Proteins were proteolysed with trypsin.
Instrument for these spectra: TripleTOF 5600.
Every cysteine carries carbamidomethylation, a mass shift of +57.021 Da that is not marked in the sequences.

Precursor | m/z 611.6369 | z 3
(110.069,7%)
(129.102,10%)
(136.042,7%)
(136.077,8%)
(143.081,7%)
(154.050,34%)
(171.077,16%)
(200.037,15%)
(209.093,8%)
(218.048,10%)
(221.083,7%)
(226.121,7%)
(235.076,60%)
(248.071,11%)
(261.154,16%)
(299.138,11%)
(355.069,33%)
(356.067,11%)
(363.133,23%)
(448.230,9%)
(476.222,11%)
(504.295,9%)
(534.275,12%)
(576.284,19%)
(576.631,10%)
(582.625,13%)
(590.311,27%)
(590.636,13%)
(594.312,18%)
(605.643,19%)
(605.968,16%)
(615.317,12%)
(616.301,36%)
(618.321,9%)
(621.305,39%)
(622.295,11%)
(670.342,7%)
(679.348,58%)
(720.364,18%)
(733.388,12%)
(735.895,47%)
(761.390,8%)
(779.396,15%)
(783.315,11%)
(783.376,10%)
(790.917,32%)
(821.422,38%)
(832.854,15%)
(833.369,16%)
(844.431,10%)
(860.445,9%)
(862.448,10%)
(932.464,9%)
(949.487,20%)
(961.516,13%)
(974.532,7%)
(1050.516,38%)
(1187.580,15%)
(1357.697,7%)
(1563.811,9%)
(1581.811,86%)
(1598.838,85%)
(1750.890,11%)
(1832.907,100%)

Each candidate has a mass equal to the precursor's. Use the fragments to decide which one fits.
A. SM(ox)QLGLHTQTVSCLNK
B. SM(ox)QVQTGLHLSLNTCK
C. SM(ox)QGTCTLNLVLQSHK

A

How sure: 99%
Assigned peaks:
H immonium: 110.069
y1-H2O: 129.102
b2-CH4SO: 171.077
b2: 235.076
int(SC): 248.071
y2: 261.154
b3-CH4SO: 299.138
b3: 363.133
b4: 476.222
y4: 534.275
y15^3: 582.625
p-CH4SO^3: 590.311
p-H2O^3: 605.643
p-NH3^3: 605.968
y5: 621.305
y12-H2O^2: 670.342
y12^2: 679.348
y6: 720.364
y13^2: 735.895
b7: 783.376
y14-H2O^2: 790.917
y7: 821.422
y8-NH3: 932.464
y8: 949.487
y9: 1050.516
y10: 1187.580
y12: 1357.697
y14-NH3: 1581.811
y14: 1598.838
p: 1832.907